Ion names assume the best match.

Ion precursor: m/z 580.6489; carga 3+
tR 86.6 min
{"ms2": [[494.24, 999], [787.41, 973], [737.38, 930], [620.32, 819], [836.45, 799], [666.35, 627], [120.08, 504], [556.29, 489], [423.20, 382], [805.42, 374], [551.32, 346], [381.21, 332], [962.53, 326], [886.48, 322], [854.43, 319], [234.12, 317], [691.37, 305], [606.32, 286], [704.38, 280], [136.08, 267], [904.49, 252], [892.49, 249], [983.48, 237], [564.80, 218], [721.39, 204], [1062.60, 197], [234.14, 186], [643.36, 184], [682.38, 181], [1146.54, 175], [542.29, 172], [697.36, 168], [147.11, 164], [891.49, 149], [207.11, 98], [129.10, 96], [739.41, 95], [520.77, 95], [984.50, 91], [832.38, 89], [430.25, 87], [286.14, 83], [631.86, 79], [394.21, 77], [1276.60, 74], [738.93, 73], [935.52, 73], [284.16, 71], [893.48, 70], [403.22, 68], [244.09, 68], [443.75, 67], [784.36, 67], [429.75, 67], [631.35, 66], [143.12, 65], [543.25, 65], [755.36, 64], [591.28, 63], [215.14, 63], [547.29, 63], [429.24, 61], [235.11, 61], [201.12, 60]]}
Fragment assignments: 147.11 (y1 +K), 234.14 (y2 +S), 381.21 (y3 +F), 551.32 (y5 +GL), 666.35 (y6 +D), 737.38 (y7 +A), 836.45 (y8 +V), 935.52 (y9 +V), 286.14 (b2 +(carb)-EL), 423.20 (b3 +H), 494.24 (b4 +A), 591.28 (b5 +P), 704.38 (b6 +L), 805.42 (b7 +T), 403.22 (b7++), 904.49 (b8 +V), 129.10 (y1-H2O), 787.41 (b7-H2O), 394.21 (b7-H2O++), 886.48 (b8-H2O), 443.75 (b8-H2O++), 201.12 (int. TV), 207.11 (int. FS-CO), 215.14 (int. LT), 235.11 (int. FS), 244.09 (int. ADG), 120.08 (immonium F)
Interpretation: (carb)-ELHAPLTVVADGLFSK [high]
Modified residues: carbamylation on the N-terminus; Precursor error: -0.3 ppm; Cleavages seen: 13 of 15; Source protein: Squalene monooxygenase (SQLE, Q14534); Observed mass: 1738.925 Da

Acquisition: The sample analysed here came from Homo sapiens. Conditions of this sample: strain: U2OS; treatment: untreated; time: 0 h; extract: His10-SUMO-2 conjugate purification (denaturing). Proteolysis: trypsin. These are HCD spectra.